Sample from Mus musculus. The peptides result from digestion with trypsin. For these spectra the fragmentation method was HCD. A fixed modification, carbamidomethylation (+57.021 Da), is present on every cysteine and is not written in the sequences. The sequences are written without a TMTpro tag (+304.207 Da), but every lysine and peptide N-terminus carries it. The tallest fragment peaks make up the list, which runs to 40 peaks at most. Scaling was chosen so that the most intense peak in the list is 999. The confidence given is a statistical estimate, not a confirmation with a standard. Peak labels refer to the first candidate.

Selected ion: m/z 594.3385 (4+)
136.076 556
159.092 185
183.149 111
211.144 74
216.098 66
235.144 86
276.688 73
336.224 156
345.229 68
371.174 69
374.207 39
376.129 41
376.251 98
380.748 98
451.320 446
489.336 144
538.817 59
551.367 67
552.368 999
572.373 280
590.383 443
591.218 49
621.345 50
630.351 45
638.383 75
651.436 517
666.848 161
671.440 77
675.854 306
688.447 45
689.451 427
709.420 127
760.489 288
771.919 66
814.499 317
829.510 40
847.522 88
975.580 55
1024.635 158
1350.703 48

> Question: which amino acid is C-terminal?
K (lysine).

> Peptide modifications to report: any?
No modifications to list.

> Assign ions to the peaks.
451.320 is y1, 552.368 is y2, 276.688 is y2++, 651.436 is y3, 814.499 is y4, 1024.635 is y6, 376.251 is b1, 489.336 is b2, 590.383 is b3, 689.451 is b4, 760.489 is b5, 847.522 is b6, 975.580 is b7, 1350.703 is b10, 572.373 is b3-H2O, 671.440 is b4-H2O, 829.510 is b6-H2O, 183.149 is internal PL-CO, 211.144 is internal PL, 216.098 is internal SQ, 371.174 is internal CPL, 374.207 is internal PLY, 376.129 is internal TNC, 136.076 is immonium Y

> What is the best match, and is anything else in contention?
1) AITVASQTNCPLYVTK: confident, 99%

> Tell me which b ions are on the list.
b1, b2, b3, b4, b5, b6, b7 and b10.

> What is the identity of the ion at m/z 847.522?
What appears at m/z 847.522 is b6, namely the first 6 residues (AITVAS), charge 1+.